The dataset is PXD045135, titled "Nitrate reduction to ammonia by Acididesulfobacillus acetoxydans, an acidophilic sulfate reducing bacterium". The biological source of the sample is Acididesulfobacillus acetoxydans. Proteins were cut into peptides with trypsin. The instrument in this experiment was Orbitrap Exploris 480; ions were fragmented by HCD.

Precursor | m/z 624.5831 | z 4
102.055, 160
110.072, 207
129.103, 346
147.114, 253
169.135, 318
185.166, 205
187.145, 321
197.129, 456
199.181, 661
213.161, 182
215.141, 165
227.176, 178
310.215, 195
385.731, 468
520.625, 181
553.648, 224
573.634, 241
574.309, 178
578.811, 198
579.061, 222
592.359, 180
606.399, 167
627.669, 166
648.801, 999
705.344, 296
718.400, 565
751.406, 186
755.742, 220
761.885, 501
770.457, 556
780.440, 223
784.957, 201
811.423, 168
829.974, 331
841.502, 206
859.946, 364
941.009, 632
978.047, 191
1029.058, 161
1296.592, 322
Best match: IIGDESPMTARPADSLAPGLEKAR (possible, 60%)
Peak identities:
770.457,y7
385.731,y7²⁺
841.502,y8 +A
578.811,y11²⁺ +DSL
941.009,y18²⁺
627.669,y18³⁺
227.176,b2 +II
199.181,a2
102.055,immonium E